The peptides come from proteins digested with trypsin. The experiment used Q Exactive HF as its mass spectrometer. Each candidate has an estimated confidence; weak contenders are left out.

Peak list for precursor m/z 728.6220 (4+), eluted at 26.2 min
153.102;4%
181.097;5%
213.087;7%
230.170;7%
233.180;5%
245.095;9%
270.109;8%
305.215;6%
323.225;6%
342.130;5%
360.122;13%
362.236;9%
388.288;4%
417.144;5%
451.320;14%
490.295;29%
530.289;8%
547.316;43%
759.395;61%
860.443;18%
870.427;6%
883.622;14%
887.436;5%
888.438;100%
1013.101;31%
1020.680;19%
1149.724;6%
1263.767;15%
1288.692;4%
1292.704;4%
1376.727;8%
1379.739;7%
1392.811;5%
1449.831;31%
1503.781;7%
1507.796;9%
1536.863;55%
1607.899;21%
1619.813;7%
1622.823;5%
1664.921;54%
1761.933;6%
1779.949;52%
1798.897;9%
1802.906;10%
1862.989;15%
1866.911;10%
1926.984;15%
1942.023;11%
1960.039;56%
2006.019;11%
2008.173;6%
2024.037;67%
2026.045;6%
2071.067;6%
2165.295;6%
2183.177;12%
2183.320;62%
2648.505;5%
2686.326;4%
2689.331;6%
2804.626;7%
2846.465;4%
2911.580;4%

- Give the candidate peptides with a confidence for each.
  (+304.21)-GQGPDEPM(+15.99)DGASGENEHK(+304.21)K(+304.21)
Probability: 99%

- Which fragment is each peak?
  [(451.32, "y1"), (883.62, "y2"), (1020.68, "y3"), (1149.72, "y4"), (1263.77, "y5"), (1392.81, "y6"), (1449.83, "y7"), (1536.86, "y8"), (1607.90, "y9"), (1664.92, "y10"), (1779.95, "y11"), (1926.98, "y12"), (2024.04, "y13"), (362.24, "b1"), (490.30, "b2"), (547.32, "b3"), (759.40, "b5"), (888.44, "b6"), (1761.93, "y11-H2O"), (1862.99, "y12-CH4SO"), (1960.04, "y13-CH4SO"), (2006.02, "y13-H2O"), (530.29, "b3-NH3"), (870.43, "b6-H2O"), (860.44, "a6"), (213.09, "int PD"), (245.10, "int PM(+15.99)"), (270.11, "int GPD"), (342.13, "int PDE"), (360.12, "int PM(+15.99)D"), (417.14, "int PM(+15.99)DG"), (305.22, "whole tag")]

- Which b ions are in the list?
  b1, b2, b3, b5 and b6.

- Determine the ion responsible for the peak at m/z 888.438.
  m/z 888.438 corresponds to b6, i.e. the first 6 residues (GQGPDE), charge 1+.

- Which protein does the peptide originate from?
  Inositol 1,4,5-trisphosphate-gated calcium channel ITPR1 (Itpr1, P29994), residues 1136 to 1154.